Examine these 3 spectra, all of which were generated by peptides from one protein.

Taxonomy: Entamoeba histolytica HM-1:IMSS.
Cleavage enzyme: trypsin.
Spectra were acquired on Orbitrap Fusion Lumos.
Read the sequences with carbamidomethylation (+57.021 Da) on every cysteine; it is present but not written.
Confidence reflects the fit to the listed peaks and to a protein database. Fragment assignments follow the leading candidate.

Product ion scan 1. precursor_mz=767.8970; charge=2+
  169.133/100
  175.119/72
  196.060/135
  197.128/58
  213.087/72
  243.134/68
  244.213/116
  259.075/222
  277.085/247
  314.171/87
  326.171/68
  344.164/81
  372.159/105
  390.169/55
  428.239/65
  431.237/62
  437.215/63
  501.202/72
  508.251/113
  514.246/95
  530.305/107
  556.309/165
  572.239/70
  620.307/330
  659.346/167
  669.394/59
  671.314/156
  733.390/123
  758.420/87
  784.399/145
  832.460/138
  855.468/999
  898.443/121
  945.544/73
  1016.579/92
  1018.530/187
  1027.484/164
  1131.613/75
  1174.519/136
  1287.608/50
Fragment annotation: y_5 (620.307), y_6 (733.390), y_7 (832.460), y_8 (945.544), y_9 (1016.579), b_2 (277.085), b_3 (390.169), y_5-CH4SO (556.309), y_6-CH4SO (669.394), b_2-CH4SO (213.087), b_2-H2O (259.075), b_3-CH4SO (326.171), b_3-H2O (372.159), b_4-H2O (501.202), b_5-H2O (572.239), internal-IEA (314.171)
Best hit: EM[Oxidation]IEAIVLPM[Oxidation]TQK (confidence 99%)

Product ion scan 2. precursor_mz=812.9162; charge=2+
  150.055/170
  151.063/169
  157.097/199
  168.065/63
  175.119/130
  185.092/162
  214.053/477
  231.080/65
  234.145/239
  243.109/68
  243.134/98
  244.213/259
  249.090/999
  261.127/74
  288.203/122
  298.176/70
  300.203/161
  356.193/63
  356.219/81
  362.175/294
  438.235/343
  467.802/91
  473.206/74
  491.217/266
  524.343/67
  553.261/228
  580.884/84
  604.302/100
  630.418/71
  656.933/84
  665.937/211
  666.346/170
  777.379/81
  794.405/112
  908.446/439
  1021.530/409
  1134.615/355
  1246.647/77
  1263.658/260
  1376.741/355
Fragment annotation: y_2 (234.145), y_4 (438.235), y_5 (553.261), y_6 (666.346), y_7 (794.405), y_8 (908.446), y_9 (1021.530), y_10 (1134.615), y_11 (1263.658), y_12 (1376.741), b_2 (249.090), b_3 (362.175), b_4 (491.217), b_5 (604.302), y_7-NH3 (777.379), b_2-CH4SO (185.092), b_2-H2O (231.080), b_3-CH4SO (298.176), b_4-H2O (473.206), internal-NQ (243.109), internal-LE (243.134), internal-M[Oxidation]L (261.127), internal-LNQ (356.193), internal-LEL (356.219)
Best hit: TM[Oxidation]LELLNQLDGFSK (confidence 99%)

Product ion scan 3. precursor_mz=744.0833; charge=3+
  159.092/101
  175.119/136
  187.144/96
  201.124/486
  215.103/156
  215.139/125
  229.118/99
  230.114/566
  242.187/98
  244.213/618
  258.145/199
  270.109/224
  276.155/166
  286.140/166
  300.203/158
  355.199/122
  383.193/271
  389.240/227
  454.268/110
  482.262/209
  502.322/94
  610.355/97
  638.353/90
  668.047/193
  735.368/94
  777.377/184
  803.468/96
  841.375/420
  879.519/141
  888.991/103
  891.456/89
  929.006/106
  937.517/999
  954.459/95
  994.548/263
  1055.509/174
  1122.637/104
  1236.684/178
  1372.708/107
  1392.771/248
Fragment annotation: y_2 (276.155), y_3 (389.240), y_4 (502.322), y_7 (879.519), y_9 (1122.637), y_12 (1392.771), y_16^2+ (888.991), y_17^2+ (937.517), y_18^3+ (668.047), b_2 (229.118), b_4 (454.268), b_10 (994.548), b_12 (1236.684), y_2-H2O (258.145), y_17-NH3^2+ (929.006), a_2 (201.124), internal-LK (242.187), internal-PGD (270.109), internal-GDL (286.140), internal-PGDL (383.193), internal-PGDLV (482.262)
Best hit: DLKPGDLVGVNKDTYLILEK (confidence 99%)

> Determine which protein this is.
26S protease regulatory subunit, putative (EHI_053020, C4M3C0).

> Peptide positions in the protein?
DLKPGDLVGVNKDTYLILEK (127-146), EMIEAIVLPMTQK (180-192), TMLELLNQLDGFSK (292-305).

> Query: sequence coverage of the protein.
47 of 422 residues, which is 11%.